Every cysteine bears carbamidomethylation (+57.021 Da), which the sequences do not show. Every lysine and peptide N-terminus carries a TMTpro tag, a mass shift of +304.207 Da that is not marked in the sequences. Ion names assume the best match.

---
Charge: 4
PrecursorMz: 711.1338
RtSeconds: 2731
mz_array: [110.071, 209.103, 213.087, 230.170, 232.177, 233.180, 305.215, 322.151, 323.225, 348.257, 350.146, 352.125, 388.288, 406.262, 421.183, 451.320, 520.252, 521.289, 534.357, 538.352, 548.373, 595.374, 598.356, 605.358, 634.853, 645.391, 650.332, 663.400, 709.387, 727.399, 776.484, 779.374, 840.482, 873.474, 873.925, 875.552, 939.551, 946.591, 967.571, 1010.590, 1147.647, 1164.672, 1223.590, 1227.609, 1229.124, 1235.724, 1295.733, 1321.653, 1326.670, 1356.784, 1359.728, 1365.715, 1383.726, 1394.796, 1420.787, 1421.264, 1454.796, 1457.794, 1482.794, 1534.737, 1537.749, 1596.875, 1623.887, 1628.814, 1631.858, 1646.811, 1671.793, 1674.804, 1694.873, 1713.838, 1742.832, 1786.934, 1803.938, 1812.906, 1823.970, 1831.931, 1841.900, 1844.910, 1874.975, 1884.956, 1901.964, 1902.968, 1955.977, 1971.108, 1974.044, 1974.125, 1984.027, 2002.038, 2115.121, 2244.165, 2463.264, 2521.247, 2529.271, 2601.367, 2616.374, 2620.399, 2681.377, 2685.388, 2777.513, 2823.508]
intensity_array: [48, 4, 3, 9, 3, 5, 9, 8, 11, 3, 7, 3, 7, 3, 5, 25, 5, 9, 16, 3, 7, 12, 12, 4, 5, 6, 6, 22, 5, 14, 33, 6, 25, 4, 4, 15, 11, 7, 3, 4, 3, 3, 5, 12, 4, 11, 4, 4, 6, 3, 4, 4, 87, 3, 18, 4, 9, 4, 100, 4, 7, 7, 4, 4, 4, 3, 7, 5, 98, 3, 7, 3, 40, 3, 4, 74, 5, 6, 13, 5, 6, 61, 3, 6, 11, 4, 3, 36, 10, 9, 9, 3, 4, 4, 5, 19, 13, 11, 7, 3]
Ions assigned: 110.071 [Imm-H] | 209.103 [int. HA] | 213.087 [int. PD] | 305.215 [intact tag] | 350.146 [int. PDH] | 406.262 [b1] | 421.183 [int. PDHA] | 451.320 [y1] | 520.252 [int. PDHAV] | 521.289 [b2] | 534.357 [y2-64] | 598.356 [y2] | 605.358 [int. GKD] | 634.853 [b6^2+] | 650.332 [b3] | 663.400 [y3-64] | 709.387 [y3-18] | 727.399 [y3] | 776.484 [y4-64] | 779.374 [b4] | 840.482 [y4] | 875.552 [y5-64] | 939.551 [y5] | 946.591 [y6-64] | 1010.590 [y6] | 1147.647 [y7] | 1295.733 [y9-64] | 1359.728 [y9] | 1365.715 [b7-18] | 1383.726 [b7] | 1394.796 [y10-64] | 1421.264 [p^2+] | 1454.796 [a8] | 1482.794 [b8] | 1694.873 [b10] | 1803.938 [a11] | 1831.931 [b11] | 1874.975 [a12] | 1884.956 [b12-18] | 1902.968 [b12] | 1974.044 [a13] | 1984.027 [b13-18] | 2002.038 [b13] | 2115.121 [b14] | 2244.165 [b15]
Candidate peptides:
- TDEEGKDVPDHAVLEM[Oxidation]K	99%
Elemental formula: C104[13C]21H204N24[15N]6O41S
Theoretical neutral mass: 2840.5048 Da
Mass error: +0.5 ppm
Backbone bonds with an ion: 14 of 16
From protein: Heterogeneous nuclear ribonucleoprotein U-like 1 (Hnrnpul1, D4A962)
Protein positions: 548-564
Organism: Rattus norvegicus
Stretches of unproven order: G5-K6, P9-D10

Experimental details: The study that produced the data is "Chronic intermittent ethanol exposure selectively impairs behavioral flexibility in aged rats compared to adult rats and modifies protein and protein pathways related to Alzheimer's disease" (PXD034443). Taxonomy: Rattus norvegicus. Experimental condition: material: hippocampus; time: aged (70 weeks old at start); tmt mix: ethanol gavage and water gavage rats; fraction: 14. Enzymatic digestion was performed using trypsin. Acquired on Q Exactive HF.